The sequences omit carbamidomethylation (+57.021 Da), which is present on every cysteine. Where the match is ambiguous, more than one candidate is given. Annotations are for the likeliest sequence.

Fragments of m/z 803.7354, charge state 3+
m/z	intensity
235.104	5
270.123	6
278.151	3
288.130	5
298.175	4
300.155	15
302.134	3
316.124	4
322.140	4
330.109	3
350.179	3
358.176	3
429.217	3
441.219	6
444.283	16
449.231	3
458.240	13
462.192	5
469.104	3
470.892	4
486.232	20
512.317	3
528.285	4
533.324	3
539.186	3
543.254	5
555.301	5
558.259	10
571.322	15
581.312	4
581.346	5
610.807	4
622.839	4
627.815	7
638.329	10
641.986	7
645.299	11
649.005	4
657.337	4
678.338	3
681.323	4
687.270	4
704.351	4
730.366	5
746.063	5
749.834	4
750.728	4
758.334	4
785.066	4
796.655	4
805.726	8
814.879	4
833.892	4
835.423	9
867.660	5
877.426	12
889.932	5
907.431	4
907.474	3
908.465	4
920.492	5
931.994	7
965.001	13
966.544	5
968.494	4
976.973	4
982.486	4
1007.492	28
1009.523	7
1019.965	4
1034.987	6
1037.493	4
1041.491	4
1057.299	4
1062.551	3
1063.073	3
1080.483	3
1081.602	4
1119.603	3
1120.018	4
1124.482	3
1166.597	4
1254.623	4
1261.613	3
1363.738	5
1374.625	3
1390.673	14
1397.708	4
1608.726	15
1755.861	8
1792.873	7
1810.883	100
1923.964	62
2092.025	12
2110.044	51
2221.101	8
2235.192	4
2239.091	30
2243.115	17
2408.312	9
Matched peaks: no assignments
Assignment: none found
Neutral mass: 2408.184 Da

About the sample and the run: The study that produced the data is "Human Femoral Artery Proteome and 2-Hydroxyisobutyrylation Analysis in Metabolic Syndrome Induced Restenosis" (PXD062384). In terms of species, the sample is from Homo sapiens. Cleavage enzyme: trypsin. Spectra were acquired on timsTOF Pro. Note that fragments of known charge are reported as if singly charged.